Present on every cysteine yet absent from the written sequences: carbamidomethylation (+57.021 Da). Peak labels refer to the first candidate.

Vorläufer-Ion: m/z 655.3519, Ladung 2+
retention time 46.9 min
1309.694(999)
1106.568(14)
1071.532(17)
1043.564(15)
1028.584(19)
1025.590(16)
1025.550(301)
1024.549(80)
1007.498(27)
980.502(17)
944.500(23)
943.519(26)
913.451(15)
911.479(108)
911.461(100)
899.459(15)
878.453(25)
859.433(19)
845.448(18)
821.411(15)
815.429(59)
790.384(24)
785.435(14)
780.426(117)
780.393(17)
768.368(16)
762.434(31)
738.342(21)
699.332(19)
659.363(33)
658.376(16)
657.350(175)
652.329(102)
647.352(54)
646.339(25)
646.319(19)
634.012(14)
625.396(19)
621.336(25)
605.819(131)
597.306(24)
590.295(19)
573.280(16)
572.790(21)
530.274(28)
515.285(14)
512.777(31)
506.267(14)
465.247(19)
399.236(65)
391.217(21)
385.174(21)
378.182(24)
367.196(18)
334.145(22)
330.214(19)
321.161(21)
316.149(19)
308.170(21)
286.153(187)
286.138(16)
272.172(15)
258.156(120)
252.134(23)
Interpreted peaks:
ion	m/z
a2	258.16
int(GEV)	286.14
b2	286.15
y3	367.20
b3	399.24
y9++	512.78
b4	530.27
y10-NH3++	597.31
y10++	605.82
precursor-H2O++	646.34
y6	652.33
b5	658.38
y7	780.43
y8	911.46
b8	943.52
y9	1024.55
b9	1106.57
precursor	1309.69
Top hit: VWIMKGEVYGK (firm, 99%)
Calculated monoisotopic mass: 1308.6900 Da
Precursor error: -0.6 ppm
Share of listed intensity explained: 58%
Backbone bonds with an ion: 7 of 10
Source protein: Small ribosomal subunit protein uS3 (rpsC, A5FMZ4)
Observed mass: 1308.689 Da

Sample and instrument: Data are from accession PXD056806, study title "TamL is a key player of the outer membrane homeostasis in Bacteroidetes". Species: Flavobacterium johnsoniae. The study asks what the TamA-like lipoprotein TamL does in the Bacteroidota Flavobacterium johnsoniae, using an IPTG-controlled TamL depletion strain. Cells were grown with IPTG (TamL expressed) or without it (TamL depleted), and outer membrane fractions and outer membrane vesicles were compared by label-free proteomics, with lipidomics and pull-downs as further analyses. Recorded for this sample: medium: CYE medium. The proteins were cleaved with trypsin. Run on timsTOF Pro.